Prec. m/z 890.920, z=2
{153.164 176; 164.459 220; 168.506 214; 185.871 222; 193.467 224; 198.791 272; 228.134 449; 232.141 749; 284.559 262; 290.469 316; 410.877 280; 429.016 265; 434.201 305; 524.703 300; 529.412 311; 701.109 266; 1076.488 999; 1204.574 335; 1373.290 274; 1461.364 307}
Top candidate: NLGEYKGEEVEVSN(+0.98)GR
Reliability: 0.90
Chemical formula: C74H117N21O30; Calculated monoisotopic mass: 1779.8275 Da; Intensity explained: 42%; From protein: DNA topoisomerase 1 (topA, A5FIU3); Protein positions: 646-661; Species: Flavobacterium johnsoniae
Assignments:
b2	228.134
y2	232.141
y4	434.201
y10	1076.488
y11	1204.574

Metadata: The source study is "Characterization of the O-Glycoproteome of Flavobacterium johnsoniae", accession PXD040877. Taxon: Flavobacterium johnsoniae UW101. Sample details: strain: UW101; extract: SDS-PAGE gel bands, trypsin digest. The proteins were cleaved with trypsin. MS instrument: Orbitrap Fusion Lumos.